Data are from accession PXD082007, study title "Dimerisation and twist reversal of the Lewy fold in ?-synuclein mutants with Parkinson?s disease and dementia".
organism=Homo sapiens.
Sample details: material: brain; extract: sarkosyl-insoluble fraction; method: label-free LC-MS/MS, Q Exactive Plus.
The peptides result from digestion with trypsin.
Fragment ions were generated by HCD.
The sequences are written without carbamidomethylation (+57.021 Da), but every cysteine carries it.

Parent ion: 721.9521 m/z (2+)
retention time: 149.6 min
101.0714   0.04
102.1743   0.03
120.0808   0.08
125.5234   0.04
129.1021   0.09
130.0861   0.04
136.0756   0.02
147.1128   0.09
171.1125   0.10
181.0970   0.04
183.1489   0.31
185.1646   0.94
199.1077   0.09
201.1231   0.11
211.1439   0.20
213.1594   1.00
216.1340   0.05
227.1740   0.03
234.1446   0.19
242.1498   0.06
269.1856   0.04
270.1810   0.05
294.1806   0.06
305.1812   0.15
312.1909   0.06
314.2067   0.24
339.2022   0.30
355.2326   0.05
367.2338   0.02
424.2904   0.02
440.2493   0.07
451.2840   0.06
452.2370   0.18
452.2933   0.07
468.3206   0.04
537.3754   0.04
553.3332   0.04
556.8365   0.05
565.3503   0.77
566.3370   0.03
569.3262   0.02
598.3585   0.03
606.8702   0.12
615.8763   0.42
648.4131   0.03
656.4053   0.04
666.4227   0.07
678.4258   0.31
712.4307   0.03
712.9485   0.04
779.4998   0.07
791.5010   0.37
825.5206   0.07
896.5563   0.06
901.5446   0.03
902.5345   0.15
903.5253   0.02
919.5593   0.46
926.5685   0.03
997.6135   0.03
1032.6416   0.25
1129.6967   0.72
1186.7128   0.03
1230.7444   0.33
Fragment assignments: 147.1128: y1 +K, 234.1446: y2 +S, 305.1812: y3 +A, 791.5010: y7, 919.5593: y8 +Q, 1032.6416: y9 +L, 1129.6967: y10 +P, 565.3503: y10++, 1230.7444: y11 +T, 615.8763: y11++, 213.1594: b2 +LV, 314.2067: b3 +T, 129.1021: y1-H2O, 130.0861: y1-NH3, 216.1340: y2-H2O, 901.5446: y8-H2O, 902.5345: y8-NH3, 556.8365: y10-NH3++, 606.8702: y11-H2O++, 656.4053: y12-H2O++, 185.1646: a2, 712.9485: p-H2O++, 171.1125: int. TP-CO, 181.0970: int. TP-H2O, 183.1489: int. PL-CO, 199.1077: int. TP, 201.1231: int. VT, 211.1439: int. PL, 227.1740: int. LL, 242.1498: int. LQ, 294.1806: int. TPL-H2O, 312.1909: int. TPL, 339.2022: int. PLQ, 355.2326: int. LQL, 440.2493: int. TPLQ, 468.3206: int. LQLL, 101.0714: Imm-Q, 120.0808: Imm-F
Peptide candidates:
* LVTPLQLLLFASK	firm
Chemical formula: C70H119N15O17 | Calculated monoisotopic mass: 1441.8908 Da | Bonds covered: 8 of 12 | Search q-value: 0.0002 | Measured neutral mass: 1441.890 Da | Specificity: one end was not made by the enzyme